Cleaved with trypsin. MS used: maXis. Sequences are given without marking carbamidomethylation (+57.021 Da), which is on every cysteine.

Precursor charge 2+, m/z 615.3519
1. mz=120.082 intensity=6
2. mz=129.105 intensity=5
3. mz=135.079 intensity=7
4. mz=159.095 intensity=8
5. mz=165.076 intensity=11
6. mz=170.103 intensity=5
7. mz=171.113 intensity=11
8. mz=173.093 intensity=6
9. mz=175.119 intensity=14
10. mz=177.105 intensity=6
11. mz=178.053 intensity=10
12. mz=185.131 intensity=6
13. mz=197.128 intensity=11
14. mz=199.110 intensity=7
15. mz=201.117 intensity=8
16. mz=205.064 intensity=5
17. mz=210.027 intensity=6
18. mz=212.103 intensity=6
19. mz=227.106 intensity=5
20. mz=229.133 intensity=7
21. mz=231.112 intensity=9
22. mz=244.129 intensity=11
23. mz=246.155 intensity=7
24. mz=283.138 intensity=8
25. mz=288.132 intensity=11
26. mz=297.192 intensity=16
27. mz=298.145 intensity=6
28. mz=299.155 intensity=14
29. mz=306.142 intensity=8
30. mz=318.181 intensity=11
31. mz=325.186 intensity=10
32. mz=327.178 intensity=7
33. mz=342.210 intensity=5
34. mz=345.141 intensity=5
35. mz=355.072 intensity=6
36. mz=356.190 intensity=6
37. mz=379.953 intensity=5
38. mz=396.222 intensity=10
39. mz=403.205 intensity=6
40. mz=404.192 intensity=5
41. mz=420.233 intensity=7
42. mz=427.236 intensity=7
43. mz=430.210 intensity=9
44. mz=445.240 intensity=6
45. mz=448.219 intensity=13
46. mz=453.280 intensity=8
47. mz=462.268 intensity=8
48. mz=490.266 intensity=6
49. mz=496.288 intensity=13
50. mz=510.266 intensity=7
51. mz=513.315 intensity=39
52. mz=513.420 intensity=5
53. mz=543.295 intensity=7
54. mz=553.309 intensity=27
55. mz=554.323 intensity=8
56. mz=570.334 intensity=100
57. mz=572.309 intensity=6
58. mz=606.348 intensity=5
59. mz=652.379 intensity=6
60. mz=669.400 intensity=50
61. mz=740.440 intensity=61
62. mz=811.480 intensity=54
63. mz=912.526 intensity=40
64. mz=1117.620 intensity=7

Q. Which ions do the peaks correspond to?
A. 175.119 is y1 +R | 246.155 is y2 +A | 513.315 is y5 +PGL | 570.334 is y6 +G | 669.400 is y7 +V | 740.440 is y8 +A | 811.480 is y9 +A | 912.526 is y10 +T | 171.113 is b2 +LG | 318.181 is b3 +F | 490.266 is b5 +TA | 229.133 is y2-17 | 342.210 is y3-17 | 496.288 is y5-17 | 553.309 is y6-17 | 652.379 is y7-17 | 543.295 is b6-18 | 462.268 is a5 | 606.348 is p-18^2 | 173.093 is int. TA | 185.131 is int. LA | 212.103 is int. GPG | 244.129 is int. TAA | 288.132 is int. GFT-18 | 306.142 is int. GFT | 325.186 is int. AVGP | 120.082 is Imm-F

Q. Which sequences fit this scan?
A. LGFTAAVGPGLAR
Confidence in the match: confident

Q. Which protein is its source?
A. Uncharacterized protein (CHLRE_14g633950v5, A0A2K3CYY1), residues 191 to 203.

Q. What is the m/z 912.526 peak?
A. The peak at m/z 912.526 comes from y10, that is, the last 10 residues (TAAVGPGLAR), charge 1+.

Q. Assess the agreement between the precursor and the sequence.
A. We calculate m/z 615.3537, so the error is -2.9 ppm.

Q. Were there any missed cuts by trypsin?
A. Zero.